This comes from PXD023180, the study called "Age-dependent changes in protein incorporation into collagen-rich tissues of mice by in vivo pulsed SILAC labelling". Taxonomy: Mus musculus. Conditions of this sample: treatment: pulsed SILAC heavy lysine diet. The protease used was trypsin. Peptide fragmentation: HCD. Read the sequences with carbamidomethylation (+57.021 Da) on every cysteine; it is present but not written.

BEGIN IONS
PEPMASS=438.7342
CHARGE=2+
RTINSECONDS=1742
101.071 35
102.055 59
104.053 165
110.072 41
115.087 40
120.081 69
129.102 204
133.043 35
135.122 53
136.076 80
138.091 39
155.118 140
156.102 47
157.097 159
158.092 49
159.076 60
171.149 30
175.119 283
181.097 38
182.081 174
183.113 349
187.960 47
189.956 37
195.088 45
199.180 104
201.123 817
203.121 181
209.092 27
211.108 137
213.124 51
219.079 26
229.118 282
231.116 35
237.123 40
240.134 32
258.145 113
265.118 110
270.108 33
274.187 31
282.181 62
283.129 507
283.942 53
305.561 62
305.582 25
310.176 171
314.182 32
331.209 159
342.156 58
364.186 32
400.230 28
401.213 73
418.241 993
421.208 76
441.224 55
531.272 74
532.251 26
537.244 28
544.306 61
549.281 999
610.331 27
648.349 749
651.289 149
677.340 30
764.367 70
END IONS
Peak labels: [(102.055, "a1"), (104.053, "imm. M"), (129.102, "int(GV-CO)"), (157.097, "int(GV)"), (158.092, "y1-NH3"), (175.119, "y1"), (201.123, "a2"), (203.121, "int(VM-CO)"), (211.108, "b2-H2O"), (219.079, "int(MS)"), (229.118, "b2"), (231.116, "int(VM)"), (274.187, "y2"), (310.176, "b3-H2O"), (314.182, "y3-NH3"), (331.209, "y3"), (400.230, "y4-H2O"), (401.213, "y4-NH3"), (418.241, "y4"), (531.272, "y5-H2O"), (532.251, "y5-NH3"), (549.281, "y5"), (648.349, "y6")]
Peptide candidates:
1. EVVMSGVR (confidence 0.99)
Modifications: none
Calculated mass: 875.4535 Da
Precursor error: +0.4 ppm
Share of listed intensity explained: 64%
Order not fixed by the main ion series: E1-V2